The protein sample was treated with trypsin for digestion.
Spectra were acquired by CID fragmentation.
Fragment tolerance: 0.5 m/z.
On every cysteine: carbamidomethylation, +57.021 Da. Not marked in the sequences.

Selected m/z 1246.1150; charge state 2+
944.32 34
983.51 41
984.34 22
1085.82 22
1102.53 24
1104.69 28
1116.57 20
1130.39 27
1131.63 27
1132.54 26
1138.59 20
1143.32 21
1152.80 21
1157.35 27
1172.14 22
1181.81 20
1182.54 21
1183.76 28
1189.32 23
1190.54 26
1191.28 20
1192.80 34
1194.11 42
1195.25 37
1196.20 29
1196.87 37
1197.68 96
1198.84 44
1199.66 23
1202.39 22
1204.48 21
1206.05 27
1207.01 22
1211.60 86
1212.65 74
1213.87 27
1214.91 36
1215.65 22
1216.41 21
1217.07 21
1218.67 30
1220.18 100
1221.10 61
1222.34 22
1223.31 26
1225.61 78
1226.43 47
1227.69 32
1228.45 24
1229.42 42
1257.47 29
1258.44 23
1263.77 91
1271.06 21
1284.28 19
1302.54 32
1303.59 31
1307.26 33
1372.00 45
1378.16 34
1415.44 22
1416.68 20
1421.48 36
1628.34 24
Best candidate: QEAFLENEDLGN(+0.98)SVGSVEALLQK
Probability correct: 0.20
Alternatives: QEAFLENEDLGNSVGSVEALLQ(+0.98)K - 0.10; something else - 0.70
Measured neutral mass: 2490.215 Da
Peak annotations, assuming the first:
* 1302.54 = y(13)
* 944.32 = y(9) or b(8)-NH3
* 1303.59 = y(13) 13C